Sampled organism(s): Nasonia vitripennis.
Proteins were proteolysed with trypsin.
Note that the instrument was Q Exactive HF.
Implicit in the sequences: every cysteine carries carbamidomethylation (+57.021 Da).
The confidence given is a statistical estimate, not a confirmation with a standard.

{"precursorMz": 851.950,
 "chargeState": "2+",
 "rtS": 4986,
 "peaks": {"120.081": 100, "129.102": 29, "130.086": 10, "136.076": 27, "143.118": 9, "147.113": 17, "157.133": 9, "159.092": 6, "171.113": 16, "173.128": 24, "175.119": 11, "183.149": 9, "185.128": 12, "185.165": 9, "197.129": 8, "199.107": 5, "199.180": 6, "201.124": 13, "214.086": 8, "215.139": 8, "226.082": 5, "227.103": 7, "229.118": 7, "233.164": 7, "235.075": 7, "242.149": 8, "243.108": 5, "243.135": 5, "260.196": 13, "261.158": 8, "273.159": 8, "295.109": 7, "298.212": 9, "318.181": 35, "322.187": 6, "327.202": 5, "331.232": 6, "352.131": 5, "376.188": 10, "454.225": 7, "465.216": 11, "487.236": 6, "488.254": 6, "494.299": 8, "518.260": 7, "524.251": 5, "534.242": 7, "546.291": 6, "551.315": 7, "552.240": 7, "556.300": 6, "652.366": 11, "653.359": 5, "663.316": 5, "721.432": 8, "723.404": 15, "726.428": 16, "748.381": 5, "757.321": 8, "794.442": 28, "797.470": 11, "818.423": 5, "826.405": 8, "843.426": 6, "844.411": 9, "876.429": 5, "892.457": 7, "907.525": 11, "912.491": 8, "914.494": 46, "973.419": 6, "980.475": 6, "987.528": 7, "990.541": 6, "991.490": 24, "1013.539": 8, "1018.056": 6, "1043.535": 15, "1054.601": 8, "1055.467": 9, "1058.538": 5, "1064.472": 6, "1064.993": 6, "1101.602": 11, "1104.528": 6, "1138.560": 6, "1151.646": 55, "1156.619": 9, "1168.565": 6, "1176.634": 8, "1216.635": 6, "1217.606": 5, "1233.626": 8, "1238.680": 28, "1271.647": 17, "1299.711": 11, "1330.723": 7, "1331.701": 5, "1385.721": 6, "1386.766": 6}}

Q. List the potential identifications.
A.
* LGFM(+15.99)SPFIAASAYALK: secure

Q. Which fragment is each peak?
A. 120.081 F immonium, 129.102 y1-18, 130.086 y1-17, 136.076 Y immonium, 143.118 a2, 147.113 y1, 157.133 internal IA-28, 171.113 b2, 185.128 internal IA, 233.164 internal FI-28, 235.075 internal M(+15.99)S, 260.196 y2, 261.158 internal FI, 295.109 internal FM(+15.99), 318.181 b3, 331.232 y3, 352.131 internal GFM(+15.99), 465.216 b4, 494.299 y4, 534.242 b5-18, 652.366 y6, 723.404 y7, 794.442 y8, 843.426 precursor-17^2, 907.525 y9, 987.528 b10-64, 1054.601 y10, 1138.560 b11, 1151.646 y11, 1238.680 y12, 1385.721 y13